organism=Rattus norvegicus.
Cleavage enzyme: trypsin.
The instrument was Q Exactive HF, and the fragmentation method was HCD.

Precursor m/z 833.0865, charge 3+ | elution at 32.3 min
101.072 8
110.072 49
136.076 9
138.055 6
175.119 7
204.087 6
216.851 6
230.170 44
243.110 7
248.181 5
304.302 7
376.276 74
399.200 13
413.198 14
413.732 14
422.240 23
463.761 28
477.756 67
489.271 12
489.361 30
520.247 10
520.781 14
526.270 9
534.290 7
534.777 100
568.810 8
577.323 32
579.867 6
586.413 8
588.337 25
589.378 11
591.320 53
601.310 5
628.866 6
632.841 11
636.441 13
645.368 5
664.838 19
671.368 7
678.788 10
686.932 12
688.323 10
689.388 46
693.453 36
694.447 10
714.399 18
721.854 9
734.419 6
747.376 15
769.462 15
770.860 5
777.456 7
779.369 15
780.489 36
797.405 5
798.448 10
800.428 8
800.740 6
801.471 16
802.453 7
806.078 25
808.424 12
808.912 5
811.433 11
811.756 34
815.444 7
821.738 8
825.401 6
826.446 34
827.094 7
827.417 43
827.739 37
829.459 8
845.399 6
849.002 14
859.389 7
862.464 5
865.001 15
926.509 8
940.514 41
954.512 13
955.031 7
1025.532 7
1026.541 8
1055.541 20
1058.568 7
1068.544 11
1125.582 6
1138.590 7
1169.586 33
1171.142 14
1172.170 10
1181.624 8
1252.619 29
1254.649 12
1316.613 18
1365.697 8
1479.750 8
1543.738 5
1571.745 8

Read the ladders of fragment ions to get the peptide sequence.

With m/z 833.0865 and charge 3+, the precursor has a neutral mass of 2496.238 Da.

Start at 19.018 (water plus a proton) and follow the y series from the C-terminus:
y1 376.276: +357.258 = K(+229.16)
y2 489.361: +113.085 = L/I
y4 693.453: +204.092 = tentatively F + G, order unknown
y5 780.489: +87.036 = S
y6 940.514: +160.025 = C(+57.02)
y7 1055.541: +115.027 = D
y8 1169.586: +114.045 = N
y9 1316.613: +147.027 = M(+15.99)
y11 1543.738: +227.125 = tentatively A + R, or L/I + N, or Q + V, order unknown
End of the y ladder to MH+: 953.51 = a gap, not read here

b ions: N-terminus first, starting mass one proton (1.007):
b? 489.271: +488.264 = tentatively C(+57.02) + V, or M + Q, after taking off the terminal +229.16, order unknown
b? 588.337: +99.066 = V
b? 689.388: +101.051 = T
b? 826.446: +137.058 = H
b? 954.512: +128.066 = Q
b? 1068.544: +114.032 = N
b? 1181.624: +113.080 = L/I

Result: [488.264]VTHQNLM[Oxidation]NDC[Carbamidomethyl]S[204.092]LK[TMT6plex], incomplete where a mass is shown. Read L as L or I.

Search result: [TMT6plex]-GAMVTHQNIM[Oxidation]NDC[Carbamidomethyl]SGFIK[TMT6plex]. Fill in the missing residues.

488.264 Da is [TMT6plex]-GAM, whose residues add up to 488.262.
204.092 Da is GF, whose residues add up to 204.090.
The whole peptide comes to 2496.233 Da, against 2496.238 measured.

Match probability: 0.99
Assignments: 101.07 [immonium Q]; 110.07 [immonium H]; 230.17 [intact tag]; 243.11 [int(QN)]; 376.28 [y1]; 413.73 [b6(2+)]; 477.76 [b7(2+)]; 489.27 [b3]; 489.36 [y2]; 526.27 [b8-NH3(2+)]; 534.78 [b8(2+)]; 588.34 [b4]; 591.32 [b9(2+)]; 664.84 [b10(2+)]; 689.39 [b5]; 693.45 [y4]; 721.85 [b11(2+)]; 770.86 [b12-NH3(2+)]; 779.37 [b12(2+)]; 780.49 [y5]; 798.45 [a6]; 811.76 [parent-CH4SO(3+)]; 826.45 [b6]; 827.42 [parent-NH3(3+)]; 859.39 [b13(2+)]; 926.51 [a7]; 940.51 [y6]; 954.51 [b7]; 1055.54 [y7]; 1068.54 [b8]; 1169.59 [y8]; 1181.62 [b9]; 1252.62 [y9-CH4SO]; 1316.61 [y9]; 1365.70 [y10-CH4SO]; 1479.75 [y11-CH4SO]; 1543.74 [y11]